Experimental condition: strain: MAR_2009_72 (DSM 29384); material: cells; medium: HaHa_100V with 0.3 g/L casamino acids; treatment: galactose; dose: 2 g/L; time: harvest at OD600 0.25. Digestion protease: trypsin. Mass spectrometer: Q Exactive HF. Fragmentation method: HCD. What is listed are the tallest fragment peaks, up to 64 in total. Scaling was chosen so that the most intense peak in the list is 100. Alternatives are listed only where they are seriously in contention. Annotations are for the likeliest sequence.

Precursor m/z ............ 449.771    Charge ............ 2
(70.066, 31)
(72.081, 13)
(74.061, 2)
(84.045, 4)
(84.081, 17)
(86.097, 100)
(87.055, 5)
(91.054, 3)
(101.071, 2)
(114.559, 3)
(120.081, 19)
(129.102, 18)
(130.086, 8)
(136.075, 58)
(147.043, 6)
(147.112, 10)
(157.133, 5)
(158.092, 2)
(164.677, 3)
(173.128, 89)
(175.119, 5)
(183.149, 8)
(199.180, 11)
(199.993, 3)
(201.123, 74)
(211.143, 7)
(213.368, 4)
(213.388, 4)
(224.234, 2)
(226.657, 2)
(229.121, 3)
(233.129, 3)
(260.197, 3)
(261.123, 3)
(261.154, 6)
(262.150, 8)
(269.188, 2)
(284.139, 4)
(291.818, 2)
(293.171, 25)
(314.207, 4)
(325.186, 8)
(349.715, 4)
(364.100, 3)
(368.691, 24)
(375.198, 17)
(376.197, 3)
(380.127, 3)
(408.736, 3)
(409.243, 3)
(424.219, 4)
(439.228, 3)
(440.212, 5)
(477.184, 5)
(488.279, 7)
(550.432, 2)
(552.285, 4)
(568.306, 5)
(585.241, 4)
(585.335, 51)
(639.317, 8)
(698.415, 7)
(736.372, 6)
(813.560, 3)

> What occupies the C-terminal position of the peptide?
Lysine, written K.

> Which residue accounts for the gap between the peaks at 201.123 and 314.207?
It works out to 113.084, which fits leucine or isoleucine (L/I) (residue mass 113.084).

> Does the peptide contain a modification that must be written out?
No.

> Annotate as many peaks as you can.
70.066 P immonium, 84.081 K-NH3 immonium, 86.097 L/I immonium, 87.055 N immonium, 129.102 y1-H2O, 130.086 y1-NH3, 147.112 y1, 173.128 a2, 183.149 internal LP-CO, 201.123 b2, 211.143 internal LP, 261.154 y2, 293.171 y5^2+, 314.207 b3, 325.186 internal PLN, 349.715 y6^2+, 375.198 y3, 439.228 internal PLNN, 488.279 y4, 568.306 y5-NH3, 585.335 y5, 698.415 y6

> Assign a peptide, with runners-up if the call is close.
SLLPLNNK
Confidence: 99%